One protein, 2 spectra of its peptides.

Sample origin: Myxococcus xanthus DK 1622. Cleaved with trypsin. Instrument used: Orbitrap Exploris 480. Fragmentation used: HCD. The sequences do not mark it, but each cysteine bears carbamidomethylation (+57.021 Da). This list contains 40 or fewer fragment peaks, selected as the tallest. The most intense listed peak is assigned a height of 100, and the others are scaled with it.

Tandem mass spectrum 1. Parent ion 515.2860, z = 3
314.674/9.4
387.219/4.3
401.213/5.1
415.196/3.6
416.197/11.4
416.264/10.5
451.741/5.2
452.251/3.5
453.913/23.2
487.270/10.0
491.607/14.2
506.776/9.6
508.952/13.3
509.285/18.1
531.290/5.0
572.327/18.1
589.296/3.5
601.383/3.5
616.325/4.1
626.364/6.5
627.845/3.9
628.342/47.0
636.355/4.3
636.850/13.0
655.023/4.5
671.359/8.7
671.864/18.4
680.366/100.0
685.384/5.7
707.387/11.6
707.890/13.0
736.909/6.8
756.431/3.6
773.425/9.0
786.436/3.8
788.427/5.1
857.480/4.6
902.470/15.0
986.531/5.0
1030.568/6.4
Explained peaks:
387.219 → y7^2+
451.741 → y8^2+
453.913 → y12^3+
491.607 → y13^3+
506.776 → y9-18^2+
509.285 → p-18^3+
572.327 → y10^2+
601.383 → y5
627.845 → y11-18^2+
628.342 → y11-17^2+
636.850 → y11^2+
671.359 → y12-18^2+
671.864 → y12-17^2+
680.366 → y12^2+
736.909 → y13^2+
773.425 → y7
902.470 → y8
1030.568 → y9
Peptide candidates: {"ALSEIKEGDRLQGK": "confident"}
Apparently also in the isolation window: KAATALETKPDGLAR [z=3] - y4 416.264, y5 531.290, b8 786.436, y8 857.480, y9 986.531

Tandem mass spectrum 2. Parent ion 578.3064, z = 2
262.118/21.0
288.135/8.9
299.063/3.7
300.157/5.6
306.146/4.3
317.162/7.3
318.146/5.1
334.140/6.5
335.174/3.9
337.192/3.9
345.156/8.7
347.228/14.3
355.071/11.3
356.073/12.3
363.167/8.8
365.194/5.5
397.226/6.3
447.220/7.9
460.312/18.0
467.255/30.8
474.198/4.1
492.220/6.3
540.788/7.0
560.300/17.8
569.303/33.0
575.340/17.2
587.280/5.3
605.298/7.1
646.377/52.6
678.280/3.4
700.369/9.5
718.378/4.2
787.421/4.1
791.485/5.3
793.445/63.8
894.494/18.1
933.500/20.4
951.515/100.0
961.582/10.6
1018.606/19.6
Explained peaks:
262.118 → b3
288.135 → int FGT-18
300.157 → int ADL
306.146 → int FGT
334.140 → int FAD
335.174 → a4
345.156 → b4-18
347.228 → y3
363.167 → b4
397.226 → y7^2+
460.312 → y4
467.255 → y9-18^2+
492.220 → b5-18
540.788 → y10-18^2+
569.303 → p-18^2+
575.340 → y5
646.377 → y6
793.445 → y7
894.494 → y8
933.500 → y9-18
951.515 → y9
Peptide candidates: {"GFGTFADLLSK": "confident"}

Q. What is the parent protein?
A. Ribosomal protein S1 family protein (MXAN_3559, Q1D6H1).

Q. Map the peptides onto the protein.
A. ALSEIKEGDRLQGK (332-345), GFGTFADLLSK (535-545).

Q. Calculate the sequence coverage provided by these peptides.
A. 5% (25 of 548 residues).